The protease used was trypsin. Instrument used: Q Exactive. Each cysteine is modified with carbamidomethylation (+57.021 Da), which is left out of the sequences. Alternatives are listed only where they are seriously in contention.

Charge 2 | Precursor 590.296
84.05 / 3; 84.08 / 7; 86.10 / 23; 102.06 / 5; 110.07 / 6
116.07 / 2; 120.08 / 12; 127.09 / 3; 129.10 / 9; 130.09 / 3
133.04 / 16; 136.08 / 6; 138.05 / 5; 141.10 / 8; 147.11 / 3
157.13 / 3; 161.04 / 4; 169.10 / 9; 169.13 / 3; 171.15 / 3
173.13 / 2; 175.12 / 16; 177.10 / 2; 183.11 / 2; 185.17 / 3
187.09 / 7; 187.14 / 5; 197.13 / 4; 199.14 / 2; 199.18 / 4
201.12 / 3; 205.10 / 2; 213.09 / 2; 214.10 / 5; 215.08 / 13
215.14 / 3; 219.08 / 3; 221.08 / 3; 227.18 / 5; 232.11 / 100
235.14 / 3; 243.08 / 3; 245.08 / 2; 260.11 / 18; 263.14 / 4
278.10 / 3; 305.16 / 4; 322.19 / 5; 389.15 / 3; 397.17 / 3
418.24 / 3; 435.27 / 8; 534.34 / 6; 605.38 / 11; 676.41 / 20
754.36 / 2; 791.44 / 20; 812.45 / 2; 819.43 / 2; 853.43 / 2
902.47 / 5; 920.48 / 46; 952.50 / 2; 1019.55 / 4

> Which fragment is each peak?
* 175.12 = y1
* 322.19 = y2
* 435.27 = y3
* 534.34 = y4
* 605.38 = y5
* 676.41 = y6
* 791.44 = y7
* 920.48 = y8
* 1019.55 = y9
* 260.11 = b2
* 389.15 = b3
* 305.16 = y2-NH3
* 418.24 = y3-NH3
* 902.47 = y8-H2O
* 133.04 = a1
* 232.11 = a2
* 245.08 = int(ED)
* 84.05 = imm(E-H2O)
* 86.10 = imm(L/I)
* 102.06 = imm(E)
* 120.08 = imm(F)

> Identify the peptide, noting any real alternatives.
CVEDAAVLFR
Confidence in the match: 0.99
Other candidates: -

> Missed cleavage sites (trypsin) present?
There are none.

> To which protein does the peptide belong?
histidine kinase (hsfB, Q1D1F8), residues 379 to 388.